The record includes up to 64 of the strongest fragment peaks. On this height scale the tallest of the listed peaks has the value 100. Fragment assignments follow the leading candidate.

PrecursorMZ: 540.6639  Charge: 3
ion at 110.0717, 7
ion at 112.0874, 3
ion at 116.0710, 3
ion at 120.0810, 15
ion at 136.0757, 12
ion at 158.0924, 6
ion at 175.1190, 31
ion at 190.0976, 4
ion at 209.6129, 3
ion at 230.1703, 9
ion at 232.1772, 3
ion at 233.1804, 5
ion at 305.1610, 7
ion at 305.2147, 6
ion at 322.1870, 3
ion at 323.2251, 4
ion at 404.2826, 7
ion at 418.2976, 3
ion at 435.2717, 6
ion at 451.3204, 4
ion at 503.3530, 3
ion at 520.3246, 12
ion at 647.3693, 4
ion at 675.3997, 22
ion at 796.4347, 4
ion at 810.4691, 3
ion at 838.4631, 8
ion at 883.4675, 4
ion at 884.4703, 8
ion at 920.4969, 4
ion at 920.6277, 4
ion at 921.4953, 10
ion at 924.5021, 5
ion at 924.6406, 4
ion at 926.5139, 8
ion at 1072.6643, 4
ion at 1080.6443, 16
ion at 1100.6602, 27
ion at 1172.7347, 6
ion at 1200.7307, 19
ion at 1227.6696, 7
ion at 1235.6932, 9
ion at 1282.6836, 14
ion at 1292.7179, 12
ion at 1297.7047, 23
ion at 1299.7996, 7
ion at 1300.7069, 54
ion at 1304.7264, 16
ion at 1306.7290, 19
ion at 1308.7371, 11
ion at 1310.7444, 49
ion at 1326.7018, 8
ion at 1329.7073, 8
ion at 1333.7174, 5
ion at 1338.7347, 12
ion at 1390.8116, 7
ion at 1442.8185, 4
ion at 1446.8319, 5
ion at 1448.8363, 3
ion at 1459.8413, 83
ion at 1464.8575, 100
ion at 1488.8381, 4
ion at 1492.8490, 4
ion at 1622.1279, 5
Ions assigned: {"175.1190": "y1 +R", "322.1870": "y2 +F", "520.3246": "y4 +VV", "796.4347": "y6 +FE", "883.4675": "y7 +S", "1100.6602": "b4", "158.0924": "y1-NH3", "305.1610": "y2-NH3", "1072.6643": "a4", "112.0874": "imm R-NH3", "120.0810": "imm F", "305.2147": "tag ion"}
Peptide candidates:
  (tmtpro)-K(tmtpro)SFEVVFR	90%
Modifications: a TMTpro tag on the N-terminus and a TMTpro tag on K1
Bond coverage: 5 of 7
Order taken from the database: F3-E4

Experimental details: Sample organism: Python bivittatus. Sample details: material: heart ventricle tissue; mixed: pooled feeding timepoints (TMT multiplex). The peptides result from digestion with trypsin. The measurements were made on Q Exactive HF-X. Fragment peaks have been charge-reduced to 1+ wherever their charge could be determined.